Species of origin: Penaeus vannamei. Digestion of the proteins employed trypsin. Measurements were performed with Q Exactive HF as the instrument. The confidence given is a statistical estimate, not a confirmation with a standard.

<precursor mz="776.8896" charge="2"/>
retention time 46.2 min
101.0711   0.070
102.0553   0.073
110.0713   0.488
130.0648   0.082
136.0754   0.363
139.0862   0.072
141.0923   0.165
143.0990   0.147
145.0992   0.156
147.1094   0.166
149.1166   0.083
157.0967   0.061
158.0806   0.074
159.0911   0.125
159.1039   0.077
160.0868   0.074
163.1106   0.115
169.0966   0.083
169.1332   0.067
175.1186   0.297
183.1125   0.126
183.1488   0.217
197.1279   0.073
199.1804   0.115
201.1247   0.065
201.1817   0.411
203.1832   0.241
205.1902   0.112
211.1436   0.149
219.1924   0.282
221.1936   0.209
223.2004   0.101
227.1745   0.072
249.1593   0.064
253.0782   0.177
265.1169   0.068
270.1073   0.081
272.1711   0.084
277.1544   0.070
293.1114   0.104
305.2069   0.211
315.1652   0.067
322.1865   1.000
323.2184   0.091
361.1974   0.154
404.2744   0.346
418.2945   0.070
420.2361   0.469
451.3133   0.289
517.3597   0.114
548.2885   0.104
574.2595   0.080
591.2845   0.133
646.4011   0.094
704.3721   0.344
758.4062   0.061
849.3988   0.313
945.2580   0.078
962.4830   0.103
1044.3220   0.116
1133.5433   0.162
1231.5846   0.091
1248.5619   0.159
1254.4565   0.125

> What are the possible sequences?
  [iTRAQ8plex]-DGAWDLPGDFR - 0.99

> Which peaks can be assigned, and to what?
{"imm(W)": 159.0911, "y1": 175.1186, "PGD internal": 270.1073, "y2": 322.1865, "b1": 420.2361, "b3": 548.2885, "y5-NH3": 574.2595, "y5": 591.2845, "y6": 704.3721, "b5": 849.3988, "b6": 962.4830, "y10": 1133.5433, "b9": 1231.5846}

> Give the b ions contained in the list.
b1, b3, b5, b6 and b9.

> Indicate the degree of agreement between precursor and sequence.
Computed m/z 776.8885, giving +1.4 ppm error.

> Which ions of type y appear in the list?
y1, y2, y5, y6 and y10.

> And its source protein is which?
Putative fibrillin-1 (C7M84_010259, A0A423T4J2), residues 700 to 710.